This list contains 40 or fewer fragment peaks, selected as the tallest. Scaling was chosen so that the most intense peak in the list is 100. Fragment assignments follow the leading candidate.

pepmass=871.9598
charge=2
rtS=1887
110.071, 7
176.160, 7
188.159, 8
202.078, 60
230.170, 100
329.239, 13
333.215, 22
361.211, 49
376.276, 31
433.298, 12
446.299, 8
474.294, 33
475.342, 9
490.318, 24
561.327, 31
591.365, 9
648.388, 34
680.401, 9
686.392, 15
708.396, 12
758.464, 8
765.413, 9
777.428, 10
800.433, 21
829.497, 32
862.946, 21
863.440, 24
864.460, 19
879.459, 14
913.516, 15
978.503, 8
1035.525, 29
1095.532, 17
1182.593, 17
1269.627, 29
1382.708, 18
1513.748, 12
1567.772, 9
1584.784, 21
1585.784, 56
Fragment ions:
376.276 → y(1)
433.298 → y(2)
490.318 → y(3)
591.365 → y(4)
648.388 → y(5)
777.428 → y(6)
864.460 → y(7)
978.503 → y(8)
1035.525 → y(9)
1182.593 → y(10)
1269.627 → y(11)
1382.708 → y(12)
361.211 → b(1)
474.294 → b(2)
561.327 → b(3)
708.396 → b(4)
765.413 → b(5)
879.459 → b(6)
1095.532 → b(8)
333.215 → a(1)
446.299 → a(2)
680.401 → a(4)
863.440 → prec-NH3^2+
230.170 → whole tag
Proposed peptides:
1. [TMT6plex]-MLSFGNSEGTGGK[TMT6plex], 0.99
PTMs: a TMT 6/10/11-plex tag on the N-terminus and a TMT 6/10/11-plex tag on K13; Matched intensity: 64%; Bonds covered: 12 of 12; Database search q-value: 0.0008

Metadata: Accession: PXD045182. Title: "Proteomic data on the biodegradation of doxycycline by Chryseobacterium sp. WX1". The sample was prepared from Chryseobacterium sp. P567. Digestion of the proteins employed trypsin. Note that the data were acquired on Orbitrap Exploris 480 with HCD fragmentation.